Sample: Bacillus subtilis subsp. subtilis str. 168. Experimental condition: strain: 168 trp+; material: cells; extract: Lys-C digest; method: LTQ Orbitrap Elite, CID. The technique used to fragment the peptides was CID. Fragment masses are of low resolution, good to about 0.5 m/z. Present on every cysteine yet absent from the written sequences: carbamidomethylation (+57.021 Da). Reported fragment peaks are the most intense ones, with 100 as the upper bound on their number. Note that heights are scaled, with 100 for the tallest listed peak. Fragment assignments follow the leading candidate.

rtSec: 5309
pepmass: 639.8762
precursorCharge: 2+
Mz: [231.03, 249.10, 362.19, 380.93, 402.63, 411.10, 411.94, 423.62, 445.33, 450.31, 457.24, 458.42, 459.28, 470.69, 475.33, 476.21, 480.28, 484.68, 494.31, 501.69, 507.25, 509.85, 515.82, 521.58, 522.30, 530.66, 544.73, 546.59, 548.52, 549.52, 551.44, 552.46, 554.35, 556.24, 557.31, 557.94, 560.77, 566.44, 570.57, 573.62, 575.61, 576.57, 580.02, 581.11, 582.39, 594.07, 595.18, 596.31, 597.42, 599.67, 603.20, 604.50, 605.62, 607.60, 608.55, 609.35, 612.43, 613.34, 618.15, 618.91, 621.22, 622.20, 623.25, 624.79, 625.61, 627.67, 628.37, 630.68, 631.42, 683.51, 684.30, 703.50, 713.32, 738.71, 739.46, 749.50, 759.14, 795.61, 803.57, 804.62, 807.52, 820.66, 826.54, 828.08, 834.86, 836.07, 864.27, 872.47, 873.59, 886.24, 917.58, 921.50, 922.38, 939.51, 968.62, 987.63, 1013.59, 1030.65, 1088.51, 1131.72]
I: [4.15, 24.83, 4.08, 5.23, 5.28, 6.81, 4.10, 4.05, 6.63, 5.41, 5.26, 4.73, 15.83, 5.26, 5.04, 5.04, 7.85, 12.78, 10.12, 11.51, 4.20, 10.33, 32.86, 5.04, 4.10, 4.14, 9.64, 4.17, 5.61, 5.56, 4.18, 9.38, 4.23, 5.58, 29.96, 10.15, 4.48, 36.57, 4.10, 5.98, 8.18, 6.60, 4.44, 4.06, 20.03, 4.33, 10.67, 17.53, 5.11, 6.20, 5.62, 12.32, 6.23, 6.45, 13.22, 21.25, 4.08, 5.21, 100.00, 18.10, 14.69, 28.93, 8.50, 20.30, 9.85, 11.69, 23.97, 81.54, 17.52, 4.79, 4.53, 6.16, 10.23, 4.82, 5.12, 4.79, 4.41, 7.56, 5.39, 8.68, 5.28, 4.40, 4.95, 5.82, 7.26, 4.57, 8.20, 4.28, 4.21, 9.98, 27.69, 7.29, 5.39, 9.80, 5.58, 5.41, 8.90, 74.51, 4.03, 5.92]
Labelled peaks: 249.10 -> y2 +TE, 362.19 -> y3 +I, 475.33 -> y4 +L, 713.32 -> y6 +HT, 826.54 -> y7 +I, 939.51 -> y8 +L, 566.44 -> b5, 703.50 -> b6 +H, 804.62 -> b7 +T, 917.58 -> b8 +L, 1030.65 -> b9 +I, 515.82 -> b9++, 1131.72 -> b10 +T, 457.24 -> y4-H2O, 921.50 -> y8-H2O, 548.52 -> b5-H2O, 1013.59 -> b9-NH3, 630.68 -> precursor-H2O++, 922.38 -> y8-H2O M+1
Peptide candidates:
* [Carbamyl]-APKLIHTLITE (65%)
* APK[Carbamyl]LIHTLITE (25%)
Localization is not certain.
Source protein: Pyrimidine-nucleoside phosphorylase (pdp, P39142) | Position in protein: 423-433 | Organism: Bacillus subtilis